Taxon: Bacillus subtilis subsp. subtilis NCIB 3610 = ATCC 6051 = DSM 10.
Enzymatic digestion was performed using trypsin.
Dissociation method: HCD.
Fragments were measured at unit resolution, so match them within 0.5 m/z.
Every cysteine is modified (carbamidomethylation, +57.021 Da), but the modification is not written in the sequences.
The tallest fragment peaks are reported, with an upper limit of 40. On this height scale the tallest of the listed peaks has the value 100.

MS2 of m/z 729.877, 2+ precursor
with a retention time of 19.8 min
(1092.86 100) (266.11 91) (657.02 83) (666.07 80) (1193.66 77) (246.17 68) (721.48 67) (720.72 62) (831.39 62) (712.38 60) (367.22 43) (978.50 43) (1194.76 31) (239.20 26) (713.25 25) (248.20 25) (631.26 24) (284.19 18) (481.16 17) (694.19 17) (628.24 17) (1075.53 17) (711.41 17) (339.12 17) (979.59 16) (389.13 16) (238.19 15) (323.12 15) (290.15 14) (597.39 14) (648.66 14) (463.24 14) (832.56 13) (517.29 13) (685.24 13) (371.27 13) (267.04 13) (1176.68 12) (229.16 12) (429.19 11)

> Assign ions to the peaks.
y2 = 290.15; y3 = 389.13; y4 = 517.29; y5 = 631.26; y7 = 831.39; y8 = 978.50; y10 = 1193.66; y10(2+) = 597.39; y11(2+) = 666.07; b3 = 266.11; b4 = 367.22; b5 = 481.16; b6 = 628.24; y3-H2O = 371.27; y9-NH3 = 1075.53; b3-H2O = 248.20; b5-H2O = 463.24; a3 = 238.19; a4 = 339.12; prec-H2O(2+) = 720.72; y7 isotope = 832.56; y8 isotope = 979.59; y10 isotope = 1194.76

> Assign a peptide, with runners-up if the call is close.
AGHTNFTVNKVDR (prob. 99%)

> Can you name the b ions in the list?
b3, b4, b5 and b6.

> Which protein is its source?
Uncharacterized lipoprotein YjhA (yjhA, O34725), residues 72 to 84.